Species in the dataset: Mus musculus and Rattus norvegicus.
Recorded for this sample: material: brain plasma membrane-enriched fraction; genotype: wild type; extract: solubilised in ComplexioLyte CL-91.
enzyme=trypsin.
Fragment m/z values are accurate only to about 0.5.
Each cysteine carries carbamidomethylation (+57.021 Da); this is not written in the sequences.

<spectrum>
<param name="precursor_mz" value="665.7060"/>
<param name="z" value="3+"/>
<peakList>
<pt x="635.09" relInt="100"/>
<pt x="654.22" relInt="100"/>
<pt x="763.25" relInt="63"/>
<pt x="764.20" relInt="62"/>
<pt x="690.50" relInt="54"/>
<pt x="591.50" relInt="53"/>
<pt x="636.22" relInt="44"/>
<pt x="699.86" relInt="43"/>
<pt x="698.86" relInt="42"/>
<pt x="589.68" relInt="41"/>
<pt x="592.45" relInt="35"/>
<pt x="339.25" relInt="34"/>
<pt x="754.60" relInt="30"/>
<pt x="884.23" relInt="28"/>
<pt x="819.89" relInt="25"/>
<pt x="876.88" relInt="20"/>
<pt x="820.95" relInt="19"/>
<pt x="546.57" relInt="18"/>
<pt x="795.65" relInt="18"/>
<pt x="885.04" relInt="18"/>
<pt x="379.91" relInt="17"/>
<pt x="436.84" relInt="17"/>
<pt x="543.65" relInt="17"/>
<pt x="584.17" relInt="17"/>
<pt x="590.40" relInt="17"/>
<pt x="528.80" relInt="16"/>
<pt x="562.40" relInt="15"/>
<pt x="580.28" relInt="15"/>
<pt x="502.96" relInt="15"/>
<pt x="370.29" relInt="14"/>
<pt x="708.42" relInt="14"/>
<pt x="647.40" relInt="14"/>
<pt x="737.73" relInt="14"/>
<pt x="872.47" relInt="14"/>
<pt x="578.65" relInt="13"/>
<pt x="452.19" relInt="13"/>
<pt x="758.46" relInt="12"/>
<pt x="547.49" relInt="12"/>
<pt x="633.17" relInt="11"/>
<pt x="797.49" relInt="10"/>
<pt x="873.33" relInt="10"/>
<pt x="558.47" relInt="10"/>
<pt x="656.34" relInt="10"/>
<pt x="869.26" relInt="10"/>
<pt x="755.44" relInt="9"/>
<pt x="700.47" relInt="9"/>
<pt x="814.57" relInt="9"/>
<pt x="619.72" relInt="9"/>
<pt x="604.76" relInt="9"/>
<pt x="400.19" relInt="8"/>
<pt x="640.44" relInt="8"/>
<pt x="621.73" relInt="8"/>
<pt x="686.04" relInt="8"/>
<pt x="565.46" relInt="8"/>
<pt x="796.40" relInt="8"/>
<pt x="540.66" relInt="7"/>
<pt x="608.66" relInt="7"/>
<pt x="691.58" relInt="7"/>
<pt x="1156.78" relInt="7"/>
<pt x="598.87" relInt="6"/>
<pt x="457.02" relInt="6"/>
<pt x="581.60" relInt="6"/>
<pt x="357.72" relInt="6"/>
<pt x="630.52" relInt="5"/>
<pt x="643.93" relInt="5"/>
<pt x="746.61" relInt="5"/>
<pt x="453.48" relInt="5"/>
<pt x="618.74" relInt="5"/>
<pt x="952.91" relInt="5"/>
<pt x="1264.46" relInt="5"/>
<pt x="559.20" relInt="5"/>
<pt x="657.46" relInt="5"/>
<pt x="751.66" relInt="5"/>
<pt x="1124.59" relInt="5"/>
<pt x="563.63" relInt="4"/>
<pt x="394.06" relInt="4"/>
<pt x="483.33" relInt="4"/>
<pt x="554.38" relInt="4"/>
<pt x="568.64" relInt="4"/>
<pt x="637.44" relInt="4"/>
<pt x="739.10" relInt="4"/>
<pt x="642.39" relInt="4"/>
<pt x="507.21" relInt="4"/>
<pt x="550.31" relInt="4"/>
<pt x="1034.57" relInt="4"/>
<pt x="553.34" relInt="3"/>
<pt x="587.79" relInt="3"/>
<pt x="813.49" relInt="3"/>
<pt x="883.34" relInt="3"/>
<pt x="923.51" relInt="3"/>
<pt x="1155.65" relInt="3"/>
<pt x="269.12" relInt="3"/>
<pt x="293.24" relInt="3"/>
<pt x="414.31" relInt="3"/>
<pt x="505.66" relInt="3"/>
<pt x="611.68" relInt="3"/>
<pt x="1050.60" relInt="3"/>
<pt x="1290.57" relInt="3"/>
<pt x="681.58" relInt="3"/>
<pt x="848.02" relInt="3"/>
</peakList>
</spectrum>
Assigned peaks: 558.47 is y6 | 813.49 is y8 | 528.80 is y10^2 | 699.86 is y14^2 | 869.26 is b8 | 339.25 is b3-NH3 | 452.19 is b4-NH3 | 580.28 is b5-NH3 | 708.42 is b6-NH3
Likeliest peptide: QVQLQQSGAELVRPGASVK (prob. 0.99)
PTMs: none; Formula: C85H147N27O28; Monoisotopic mass: 1994.0909 Da; Mass error: +2.6 ppm; Intensity explained: 11%; Backbone bonds with an ion: 5 of 18; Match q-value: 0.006